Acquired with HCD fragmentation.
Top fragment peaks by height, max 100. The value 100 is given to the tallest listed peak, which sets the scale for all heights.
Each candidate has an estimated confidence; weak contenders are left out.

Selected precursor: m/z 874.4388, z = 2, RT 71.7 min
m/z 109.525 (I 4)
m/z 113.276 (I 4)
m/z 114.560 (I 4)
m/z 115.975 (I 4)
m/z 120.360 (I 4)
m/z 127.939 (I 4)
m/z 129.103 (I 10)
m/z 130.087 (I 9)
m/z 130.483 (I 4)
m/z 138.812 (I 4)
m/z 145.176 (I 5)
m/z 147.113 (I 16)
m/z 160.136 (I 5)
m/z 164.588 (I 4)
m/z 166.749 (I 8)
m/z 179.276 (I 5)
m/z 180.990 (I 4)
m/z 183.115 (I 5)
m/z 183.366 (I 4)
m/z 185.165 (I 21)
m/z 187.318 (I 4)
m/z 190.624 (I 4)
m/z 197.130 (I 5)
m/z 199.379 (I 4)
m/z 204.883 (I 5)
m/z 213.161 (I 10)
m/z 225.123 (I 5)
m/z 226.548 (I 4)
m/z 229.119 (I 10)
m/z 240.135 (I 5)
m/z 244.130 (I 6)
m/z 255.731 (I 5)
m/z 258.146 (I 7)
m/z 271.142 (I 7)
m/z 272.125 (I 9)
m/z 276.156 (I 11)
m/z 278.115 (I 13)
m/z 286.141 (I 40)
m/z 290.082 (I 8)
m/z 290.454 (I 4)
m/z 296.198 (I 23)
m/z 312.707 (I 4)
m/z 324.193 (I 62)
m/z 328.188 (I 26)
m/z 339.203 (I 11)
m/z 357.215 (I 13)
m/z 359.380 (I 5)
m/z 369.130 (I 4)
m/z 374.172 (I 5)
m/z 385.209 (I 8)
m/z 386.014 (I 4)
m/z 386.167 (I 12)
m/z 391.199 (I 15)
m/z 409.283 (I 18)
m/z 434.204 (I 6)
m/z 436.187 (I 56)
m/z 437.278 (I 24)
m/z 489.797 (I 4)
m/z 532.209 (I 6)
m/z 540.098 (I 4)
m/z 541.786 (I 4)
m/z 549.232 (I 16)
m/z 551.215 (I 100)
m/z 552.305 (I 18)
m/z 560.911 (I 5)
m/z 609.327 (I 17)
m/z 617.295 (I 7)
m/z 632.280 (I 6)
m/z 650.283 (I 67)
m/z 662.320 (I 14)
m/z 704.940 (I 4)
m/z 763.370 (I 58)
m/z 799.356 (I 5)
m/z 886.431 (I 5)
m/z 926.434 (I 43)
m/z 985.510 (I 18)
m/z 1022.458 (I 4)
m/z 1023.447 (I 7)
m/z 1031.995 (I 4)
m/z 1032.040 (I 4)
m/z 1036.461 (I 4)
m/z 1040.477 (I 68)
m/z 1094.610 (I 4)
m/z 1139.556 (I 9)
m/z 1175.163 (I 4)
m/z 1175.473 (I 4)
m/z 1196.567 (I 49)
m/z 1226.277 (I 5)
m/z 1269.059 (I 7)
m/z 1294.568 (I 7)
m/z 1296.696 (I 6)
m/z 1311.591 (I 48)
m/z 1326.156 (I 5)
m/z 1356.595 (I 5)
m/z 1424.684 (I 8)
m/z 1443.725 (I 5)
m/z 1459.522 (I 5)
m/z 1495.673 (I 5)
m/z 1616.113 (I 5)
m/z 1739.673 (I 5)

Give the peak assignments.
147.11,y1 +K
276.16,y2 +E
436.19,y3 +C(+57.02)
551.22,y4 +D
650.28,y5 +V
763.37,y6 +L
926.43,y7 +Y
1040.48,y8 +N
1196.57,y10 +GV
1311.59,y11 +D
1424.68,y12 +I
225.12,b2 +(-17.03)-QI
324.19,b3 +V
437.28,b4 +I
552.31,b5 +D
609.33,b6 +G
985.51,b9 +VNY
129.10,y1-H2O
130.09,y1-NH3
258.15,y2-H2O
632.28,y5-H2O
1022.46,y8-H2O
1023.45,y8-NH3
1294.57,y11-NH3
197.13,a2
296.20,a3
409.28,a4
185.17,IV-CO internal
213.16,IV internal
229.12,ID internal
271.14,GVN internal
272.13,DGV internal
278.12,NY internal
286.14,IDG internal
290.08,C(+57.02)E internal
328.19,VID internal
385.21,VIDG internal
386.17,DGVN internal
391.20,NYL internal
434.20,GVNY internal

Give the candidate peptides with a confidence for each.
(-17.03)-QIVIDGVNYLVDC(+57.02)EK
ID confidence: 0.99
Lower-ranked matches: none in contention

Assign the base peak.
That's y4 at m/z 551.215, in other words the last 4 residues (DCEK), charge 1+.

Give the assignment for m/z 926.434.
m/z 926.434 is labelled y7, which refers to the last 7 residues (YLVDCEK), charge 1+.

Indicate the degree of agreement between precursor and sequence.
The theoretical value, m/z 874.4322, yields a relative error of +7.6 ppm.

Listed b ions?
b2, b3, b4, b5, b6 and b9.